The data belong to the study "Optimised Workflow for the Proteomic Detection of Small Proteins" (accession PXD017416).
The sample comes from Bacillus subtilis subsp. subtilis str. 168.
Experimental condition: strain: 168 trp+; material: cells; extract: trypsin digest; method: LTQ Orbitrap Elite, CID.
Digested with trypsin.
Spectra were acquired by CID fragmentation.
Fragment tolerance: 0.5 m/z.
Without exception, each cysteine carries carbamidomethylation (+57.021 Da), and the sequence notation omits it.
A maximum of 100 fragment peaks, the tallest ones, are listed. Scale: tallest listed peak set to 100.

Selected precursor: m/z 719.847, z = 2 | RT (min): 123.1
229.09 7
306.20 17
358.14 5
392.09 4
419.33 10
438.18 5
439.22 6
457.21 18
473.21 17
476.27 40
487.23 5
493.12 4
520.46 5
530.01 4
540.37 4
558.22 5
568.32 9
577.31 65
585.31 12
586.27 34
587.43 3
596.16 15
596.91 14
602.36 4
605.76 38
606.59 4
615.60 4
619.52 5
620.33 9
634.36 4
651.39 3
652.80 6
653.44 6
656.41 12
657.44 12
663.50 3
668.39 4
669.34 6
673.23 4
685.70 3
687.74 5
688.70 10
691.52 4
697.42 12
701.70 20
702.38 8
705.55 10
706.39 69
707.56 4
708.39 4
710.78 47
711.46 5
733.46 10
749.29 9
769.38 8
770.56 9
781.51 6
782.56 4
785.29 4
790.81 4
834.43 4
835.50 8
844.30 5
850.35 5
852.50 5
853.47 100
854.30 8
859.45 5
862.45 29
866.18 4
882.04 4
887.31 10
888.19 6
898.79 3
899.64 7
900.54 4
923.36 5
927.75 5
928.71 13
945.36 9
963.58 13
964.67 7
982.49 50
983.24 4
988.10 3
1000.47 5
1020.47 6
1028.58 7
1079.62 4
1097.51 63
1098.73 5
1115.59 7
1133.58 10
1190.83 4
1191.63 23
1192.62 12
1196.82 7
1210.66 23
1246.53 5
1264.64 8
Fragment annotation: y7 853.47, y6 706.39, y5 577.31, y9 1097.51, y8 982.49, precursor-H2O²⁺ 710.78, y4 476.27, y10²⁺ 605.76, b5 586.27, b7 862.45, y10 1210.66, b4 457.21, y2 306.20, y10-H2O²⁺ 596.91, b8 963.58, b10 1133.58, y3 419.33, b6 733.46, b8-H2O 945.36, b5-H2O 568.32, y7-H2O 835.50, b11 1264.64, y7+i 854.30, b10-H2O 1115.59, b8+i 964.67, b2 229.09, b4-H2O 439.22, b9 1020.47, b11-H2O 1246.53, a5 558.22, a7 834.43, y6+i 707.56, b5+i 587.43
Candidate sequences:
- LDIDEFETGLMR, probability 99%
Modifications: none
Calculated monoisotopic mass: 1437.6810 Da
Explained intensity: 63%
Bond coverage: 10 of 11
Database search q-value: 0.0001
Source protein: Uncharacterized lipoprotein YerH (yerH, O34629)